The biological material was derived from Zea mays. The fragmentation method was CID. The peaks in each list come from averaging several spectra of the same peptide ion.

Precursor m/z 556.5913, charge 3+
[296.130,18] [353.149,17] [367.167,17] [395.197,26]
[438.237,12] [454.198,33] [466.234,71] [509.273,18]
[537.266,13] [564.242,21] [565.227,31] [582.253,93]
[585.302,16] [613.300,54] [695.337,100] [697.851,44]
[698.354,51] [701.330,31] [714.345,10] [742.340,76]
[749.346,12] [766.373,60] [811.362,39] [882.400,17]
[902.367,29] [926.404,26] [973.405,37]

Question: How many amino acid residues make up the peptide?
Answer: 15 residues.

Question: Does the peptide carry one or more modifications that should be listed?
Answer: Yes, carbamidomethylation on C8.

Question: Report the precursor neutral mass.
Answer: Result 1666.752 Da; calc: (m/z − 1.00728) × 3.

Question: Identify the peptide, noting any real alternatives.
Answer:
  ASHVAFEC[+57.0215]ALQSHPN	99%

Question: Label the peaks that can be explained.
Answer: 296.13 is b3; 353.15 is int(QSH); 367.17 is y3; 395.20 is b4; 438.24 is a5; 454.20 is y4; 466.23 is b5; 564.24 is y5-H2O; 565.23 is y5-NH3; 582.25 is y5; 585.30 is a6; 613.30 is b6; 695.34 is y6; 714.35 is a7; 742.34 is b7; 749.35 is y7-NH3; 766.37 is y7; 902.37 is b8; 926.40 is y8; 973.41 is b9

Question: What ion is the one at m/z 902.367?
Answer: m/z 902.367 is identified as b8, representing the first 8 residues (ASHVAFEC), charge 1+.

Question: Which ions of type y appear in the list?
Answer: y3, y4, y5, y6, y7 and y8.

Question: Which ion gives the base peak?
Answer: The annotation at m/z 695.337 is y6, which stands for the last 6 residues (LQSHPN), charge 1+.